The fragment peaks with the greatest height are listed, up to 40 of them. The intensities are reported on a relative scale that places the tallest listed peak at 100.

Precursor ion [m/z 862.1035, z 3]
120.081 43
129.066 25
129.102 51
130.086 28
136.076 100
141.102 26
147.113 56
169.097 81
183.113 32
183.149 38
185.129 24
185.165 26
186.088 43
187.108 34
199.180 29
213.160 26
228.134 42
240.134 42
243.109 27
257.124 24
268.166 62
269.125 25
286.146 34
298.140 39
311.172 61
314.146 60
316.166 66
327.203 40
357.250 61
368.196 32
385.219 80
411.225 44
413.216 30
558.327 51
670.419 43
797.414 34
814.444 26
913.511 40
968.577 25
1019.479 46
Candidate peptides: {"AGGAGVPAFYTSTGYGTLVQQGGSPIK": "90%"}
Monoisotopic mass: 2583.2969 Da; Matched intensity: 56%; Cleavages seen: 10 of 26; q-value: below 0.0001; Protein: Succinyl-CoA:3-ketoacid-coenzyme A transferase (OXCT1, A0ABI7Z1F6); Taxon: Felis catus; Neutral mass: 2583.289 Da; Residues whose order the peaks leave open: A1-G2, P7-L18, G22-S24, P25-I26
What each peak is: 147.113 y1 +K, 357.250 y3 +PI, 558.327 y6 +GGS, 814.444 y8 +QQ, 913.511 y9 +V, 129.066 b2 +AG, 186.088 b3 +G, 257.124 b4 +A, 314.146 b5 +G, 413.216 b6 +V, 129.102 y1-18, 130.086 y1-17, 797.414 y8-17, 385.219 a6, 228.134 AGV internal, 243.109 QGG internal, 268.166 VPA internal, 316.166 PAF internal, 120.081 imm(F), 136.076 imm(Y)

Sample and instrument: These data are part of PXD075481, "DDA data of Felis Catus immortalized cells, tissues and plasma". Sample: Felis catus. Sample details: material: brain tissue; health: healthy. Digestion: trypsin. Tandem mass spectra were obtained on Q Exactive HF by means of HCD fragmentation.